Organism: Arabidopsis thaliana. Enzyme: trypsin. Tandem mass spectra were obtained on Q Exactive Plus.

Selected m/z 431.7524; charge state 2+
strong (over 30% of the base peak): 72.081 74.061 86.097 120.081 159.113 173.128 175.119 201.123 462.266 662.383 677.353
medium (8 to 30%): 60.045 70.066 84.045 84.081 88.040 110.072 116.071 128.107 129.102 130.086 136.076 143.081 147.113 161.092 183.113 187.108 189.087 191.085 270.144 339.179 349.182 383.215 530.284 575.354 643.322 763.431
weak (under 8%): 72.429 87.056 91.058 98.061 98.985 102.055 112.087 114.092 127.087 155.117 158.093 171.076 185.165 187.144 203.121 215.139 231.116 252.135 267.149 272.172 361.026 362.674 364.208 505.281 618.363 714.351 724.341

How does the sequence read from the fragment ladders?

The neutral mass calculated from the precursor m/z 431.7524 and charge 2+ is 861.490 Da.

y fragments, read from the C-terminus, starting with one water and one proton (19.018):
y1 175.119: +156.101 = R
y3 349.182: +174.063 = a gap consistent with A + C, or S + S
y4 462.266: +113.084 = L/I
y5 575.354: +113.088 = L/I
y6 662.383: +87.029 = S
y7 763.431: +101.048 = T
How far from the last y ion to MH+? 99.07 = V

Reading, N- to C-terminus: VTSLL{174.063}R (unresolved stretches are given as masses). Mass does not tell L from I, so L stands for either.

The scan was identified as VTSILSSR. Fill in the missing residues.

Gap 174.063 -> SS (174.064)
Total: 861.492 Da calculated, 861.490 Da from the precursor.

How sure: 0.99
Peaks accounted for:
  60.05 Imm-S
  72.08 Imm-V
  74.06 Imm-T
  86.10 Imm-L/I
  112.09 Imm-R-17
  158.09 y1-17
  161.09 TS-28 internal
  171.08 TS-18 internal
  173.13 a2
  175.12 y1
  183.11 b2-18
  189.09 TS internal
  201.12 b2
  270.14 b3-18
  349.18 y3
  462.27 y4
  575.35 y5
  662.38 y6
  763.43 y7